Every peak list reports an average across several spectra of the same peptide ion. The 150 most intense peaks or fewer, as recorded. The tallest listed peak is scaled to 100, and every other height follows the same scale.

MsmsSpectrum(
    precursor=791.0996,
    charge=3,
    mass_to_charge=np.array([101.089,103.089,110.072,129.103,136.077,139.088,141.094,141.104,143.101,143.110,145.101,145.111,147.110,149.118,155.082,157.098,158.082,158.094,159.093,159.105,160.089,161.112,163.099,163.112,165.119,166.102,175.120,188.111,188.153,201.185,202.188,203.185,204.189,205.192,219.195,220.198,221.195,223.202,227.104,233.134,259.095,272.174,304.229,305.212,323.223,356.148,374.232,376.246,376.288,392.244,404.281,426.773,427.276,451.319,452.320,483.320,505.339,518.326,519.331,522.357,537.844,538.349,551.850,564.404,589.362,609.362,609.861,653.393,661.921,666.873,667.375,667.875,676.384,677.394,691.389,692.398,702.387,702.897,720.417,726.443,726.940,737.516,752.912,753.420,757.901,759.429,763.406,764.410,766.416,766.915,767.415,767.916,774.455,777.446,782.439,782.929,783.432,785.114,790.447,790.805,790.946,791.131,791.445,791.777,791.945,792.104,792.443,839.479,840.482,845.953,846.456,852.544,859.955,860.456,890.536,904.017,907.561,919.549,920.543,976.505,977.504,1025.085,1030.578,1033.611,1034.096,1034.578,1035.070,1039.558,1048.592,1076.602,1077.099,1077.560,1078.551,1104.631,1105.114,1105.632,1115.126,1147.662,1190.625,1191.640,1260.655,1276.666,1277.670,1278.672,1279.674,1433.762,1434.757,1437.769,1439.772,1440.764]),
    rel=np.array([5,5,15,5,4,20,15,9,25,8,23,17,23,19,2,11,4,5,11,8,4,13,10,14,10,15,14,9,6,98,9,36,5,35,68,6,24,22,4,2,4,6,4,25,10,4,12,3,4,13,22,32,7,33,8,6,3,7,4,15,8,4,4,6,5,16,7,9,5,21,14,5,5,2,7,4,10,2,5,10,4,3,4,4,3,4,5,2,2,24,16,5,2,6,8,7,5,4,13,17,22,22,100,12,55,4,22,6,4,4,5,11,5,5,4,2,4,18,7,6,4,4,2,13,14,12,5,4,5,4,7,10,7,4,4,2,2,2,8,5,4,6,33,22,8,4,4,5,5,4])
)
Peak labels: 451.319 -> y1 | 522.357 -> y2 | 653.393 -> y3 | 839.479 -> y4 | 1039.558 -> y6 | 737.516 -> b1 | 852.544 -> b2 | 426.773 -> b2 2+ | 483.320 -> b3 2+ | 551.850 -> b4 2+ | 609.362 -> b5 2+ | 666.873 -> b6 2+ | 702.387 -> b7 2+ | 766.915 -> b8 2+ | 859.955 -> b9 2+ | 757.901 -> b8-H2O 2+ | 110.072 -> imm. H | 159.093 -> imm. W | 305.212 -> cleaved tag | 427.276 -> b2 2+ isotope | 452.320 -> y1 isotope | 609.861 -> b5 2+ isotope | 667.375 -> b6 2+ isotope | 667.875 -> b6 2+ 2nd isotope | 702.897 -> b7 2+ isotope | 767.415 -> b8 2+ isotope | 767.916 -> b8 2+ 2nd isotope | 840.482 -> y4 isotope | 860.456 -> b9 2+ isotope
Leading candidate: [+304.2054]-K[+304.2054]DLHDDAEWMAK[+304.2054] (confidence 99%)
Molecular formula: C84[13C]21H167N26[15N]3O30S
Cleavages seen: 11 of 11
Source protein: Oxygen-insensitive NAD(P)H nitroreductase (nfsB, P38489)
Residues: 130-141

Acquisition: Taxonomy: Escherichia coli. Peptide fragmentation: HCD.